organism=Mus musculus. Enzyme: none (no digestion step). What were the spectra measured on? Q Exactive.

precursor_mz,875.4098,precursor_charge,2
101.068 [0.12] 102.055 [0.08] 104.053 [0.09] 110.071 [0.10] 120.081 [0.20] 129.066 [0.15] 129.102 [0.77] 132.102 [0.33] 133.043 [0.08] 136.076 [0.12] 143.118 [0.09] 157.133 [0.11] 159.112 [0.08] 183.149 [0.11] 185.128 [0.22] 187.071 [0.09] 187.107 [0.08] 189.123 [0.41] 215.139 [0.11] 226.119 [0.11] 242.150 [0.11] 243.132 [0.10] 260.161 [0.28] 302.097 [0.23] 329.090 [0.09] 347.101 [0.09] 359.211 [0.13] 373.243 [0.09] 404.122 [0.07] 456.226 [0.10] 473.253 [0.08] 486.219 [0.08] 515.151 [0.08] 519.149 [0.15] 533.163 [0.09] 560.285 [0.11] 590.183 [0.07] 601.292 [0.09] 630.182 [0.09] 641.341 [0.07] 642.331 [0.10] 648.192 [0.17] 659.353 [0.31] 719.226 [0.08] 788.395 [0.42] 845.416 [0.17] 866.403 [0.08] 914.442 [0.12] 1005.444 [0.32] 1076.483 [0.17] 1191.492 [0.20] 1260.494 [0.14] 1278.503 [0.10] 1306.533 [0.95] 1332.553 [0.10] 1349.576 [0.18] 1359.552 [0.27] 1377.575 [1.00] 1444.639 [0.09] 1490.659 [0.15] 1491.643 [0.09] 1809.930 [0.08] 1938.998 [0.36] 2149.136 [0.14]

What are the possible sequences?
{"KMVNSVEGC[Carbamidomethyl]ADDALAGL": "98%"}

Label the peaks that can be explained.
- 1377.575: b(13)
- 1306.533: b(12)
- 788.395: b(7)
- 189.123: y(2)
- 132.102: y(1)
- 1005.444: b(9)
- 659.353: b(6)
- 260.161: y(3)
- 1359.552: b(13)-H2O
- 302.097: internal ADD
- 185.128: internal AL
- 1349.576: a(13)
- 845.416: b(8)
- 1076.483: b(10)
- 1490.659: b(14)
- 129.066: internal AG
- 359.211: b(3)
- 157.133: internal AL-CO
- 242.150: y(3)-H2O
- 560.285: b(5)
- 642.331: b(6)-NH3
- 456.226: b(4)-NH3
- 104.053: imm. M
- 329.090: internal EGC[Carbamidomethyl]-H2O
- 373.243: y(4)
- 347.101: internal EGC[Carbamidomethyl]
- 187.071: internal EG
- 102.055: imm. E
- 187.107: internal SV
- 473.253: b(4)
- 866.403: p-H2O++
- 133.043: imm. C(cam)
- 159.112: internal SV-CO
- 641.341: b(6)-H2O
- 404.122: internal GC[Carbamidomethyl]AD